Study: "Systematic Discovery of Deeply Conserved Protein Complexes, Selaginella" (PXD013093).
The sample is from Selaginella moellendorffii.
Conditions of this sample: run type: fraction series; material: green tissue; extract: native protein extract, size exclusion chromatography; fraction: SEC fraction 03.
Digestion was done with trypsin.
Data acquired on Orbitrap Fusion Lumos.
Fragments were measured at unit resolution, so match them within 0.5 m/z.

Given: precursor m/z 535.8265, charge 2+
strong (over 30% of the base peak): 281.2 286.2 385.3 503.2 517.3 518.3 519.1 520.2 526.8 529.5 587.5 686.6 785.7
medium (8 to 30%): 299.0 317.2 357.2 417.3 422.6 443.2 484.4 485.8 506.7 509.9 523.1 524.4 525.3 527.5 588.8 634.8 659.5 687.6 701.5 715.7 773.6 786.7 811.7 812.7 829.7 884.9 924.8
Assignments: 587.5 = y5 | 686.6 = y6 | 785.7 = y7 | 884.9 = y8 | 443.2 = y8++ | 286.2 = b3 | 385.3 = b4 | 484.4 = b5 | 811.7 = b8 | 924.8 = b9 | 357.2 = a4 | 526.8 = precursor-H2O++ | 687.6 = y6 13C | 786.7 = y7 13C
Possible peptides:
  ADVVVDVLIK - 0.99
Molecular formula: C49H87N11O15 | Monoisotopic mass: 1069.6383 Da | Error: +0.1 ppm | Matched intensity: 39% | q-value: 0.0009 | Protein's organism: Selaginella moellendorffii | Neutral mass: 1069.638 Da | Order taken from the database: A1-D2, D6-L8